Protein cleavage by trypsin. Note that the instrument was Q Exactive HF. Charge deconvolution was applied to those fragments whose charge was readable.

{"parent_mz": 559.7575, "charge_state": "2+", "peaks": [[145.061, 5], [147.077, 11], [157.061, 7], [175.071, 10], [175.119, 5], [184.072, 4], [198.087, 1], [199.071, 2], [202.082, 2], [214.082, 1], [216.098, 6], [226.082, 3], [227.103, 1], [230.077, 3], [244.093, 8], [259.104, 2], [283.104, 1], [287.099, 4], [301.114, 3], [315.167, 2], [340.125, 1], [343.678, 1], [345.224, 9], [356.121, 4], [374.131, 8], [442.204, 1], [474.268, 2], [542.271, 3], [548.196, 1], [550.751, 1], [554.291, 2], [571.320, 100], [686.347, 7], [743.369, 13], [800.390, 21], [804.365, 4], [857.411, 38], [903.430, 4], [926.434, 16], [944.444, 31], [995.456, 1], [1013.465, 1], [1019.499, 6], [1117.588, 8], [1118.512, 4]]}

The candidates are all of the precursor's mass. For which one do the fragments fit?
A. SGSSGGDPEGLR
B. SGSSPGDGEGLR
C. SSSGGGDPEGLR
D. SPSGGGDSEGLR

C - SSSGGGDPEGLR.

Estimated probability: 0.99
Fragment assignments:
571.32: y5
857.41: y9
944.44: y10
800.39: y8
926.43: y10-H2O
743.37: y7
147.08: a2
175.07: b2
345.22: y3
244.09: b3-H2O
157.06: b2-H2O
686.35: y6
145.06: int SG
175.12: y1
184.07: int SGG-H2O
287.10: int GGGD
1118.51: precursor
301.11: b4-H2O
230.08: int GGD
554.29: y5-NH3
202.08: int SGG
259.10: int SGGG
474.27: y4
548.20: b7
1013.47: y11-H2O
343.68: y6 2+
550.75: precursor-H2O 2+
227.10: int PE